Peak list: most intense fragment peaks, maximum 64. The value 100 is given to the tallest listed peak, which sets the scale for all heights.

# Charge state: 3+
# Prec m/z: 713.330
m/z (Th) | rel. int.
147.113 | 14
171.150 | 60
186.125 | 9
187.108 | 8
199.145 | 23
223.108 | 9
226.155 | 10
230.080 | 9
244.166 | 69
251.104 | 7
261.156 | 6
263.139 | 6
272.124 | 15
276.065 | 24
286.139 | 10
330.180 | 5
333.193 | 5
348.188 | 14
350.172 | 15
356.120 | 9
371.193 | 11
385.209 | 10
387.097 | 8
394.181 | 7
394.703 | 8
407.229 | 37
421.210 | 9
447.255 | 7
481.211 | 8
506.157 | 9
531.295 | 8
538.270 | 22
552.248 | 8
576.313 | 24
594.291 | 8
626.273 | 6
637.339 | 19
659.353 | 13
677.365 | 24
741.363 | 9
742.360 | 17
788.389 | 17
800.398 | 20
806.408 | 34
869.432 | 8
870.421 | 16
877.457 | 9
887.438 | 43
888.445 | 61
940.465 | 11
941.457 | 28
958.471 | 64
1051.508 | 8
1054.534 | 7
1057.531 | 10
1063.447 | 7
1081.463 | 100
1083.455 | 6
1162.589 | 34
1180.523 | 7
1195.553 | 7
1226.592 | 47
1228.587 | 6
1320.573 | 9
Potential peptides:
* K[+57.0215]FGSVTEC[+57.0215]DVASYVMYPK (low, 50%)
* [+57.0215]-KFGSVTEC[+57.0215]DVASYVMYPK (low, 40%)
Same sequence; the site is what is uncertain.
From protein: Pyruvate carboxylase (SMACR_05967, A0A8S8ZUM7)
Location: 967-984
Protein's organism: Sordaria macrospora
Observed mass: 2136.968 Da
Annotation, assuming the first: 147.11 is y1, 187.11 is int(SV), 223.11 is int(SY-28), 226.16 is y2-18, 244.17 is y2, 251.10 is int(SY), 263.14 is int(YV), 276.07 is int(C[+57.0215]D), 286.14 is int(DVA), 330.18 is b6-18^2, 333.19 is b2, 350.17 is int(SYV), 394.18 is int(YVM), 394.70 is b7-18^2, 407.23 is y3, 421.21 is int(VASY), 481.21 is int(SYVM), 506.16 is int(TEC[+57.0215]D), 538.27 is y4, 576.31 is b5, 637.34 is y5, 659.35 is b6-18, 677.37 is b6, 788.39 is b7-18, 800.40 is y6, 806.41 is b7, 869.43 is y7-18, 887.44 is y7, 940.47 is y8-18, 958.47 is y8, 1057.53 is y9, 1063.45 is b9-18, 1081.46 is b9, 1180.52 is b10

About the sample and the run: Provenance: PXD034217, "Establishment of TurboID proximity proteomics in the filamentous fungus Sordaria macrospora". The sample analysed here came from Sordaria macrospora. Digestion was done with trypsin. Acquired on Q Exactive HF. The software merged each recognised isotope cluster into one peak at charge 1.